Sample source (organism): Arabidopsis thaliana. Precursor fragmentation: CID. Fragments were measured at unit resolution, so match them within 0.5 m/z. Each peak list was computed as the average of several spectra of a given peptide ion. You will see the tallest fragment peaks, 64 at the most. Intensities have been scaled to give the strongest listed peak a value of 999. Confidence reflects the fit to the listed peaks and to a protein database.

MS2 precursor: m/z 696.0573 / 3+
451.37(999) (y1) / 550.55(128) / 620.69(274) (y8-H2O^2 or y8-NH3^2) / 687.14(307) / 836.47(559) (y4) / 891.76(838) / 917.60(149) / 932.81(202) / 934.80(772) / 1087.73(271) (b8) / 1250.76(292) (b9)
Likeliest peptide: (itraq8)-IANILSGNYC(cam)QPK(itraq8)
Confidence: high, 90%
Other possibilities: none
Formula: C78[13C]14H152N24[15N]2O26S | Monoisotopic mass: 2085.1502 Da | Share of listed intensity explained: 50% | Cleavages seen: 3 of 12 | Residues whose order the peaks leave open: I1-N8, C10-P12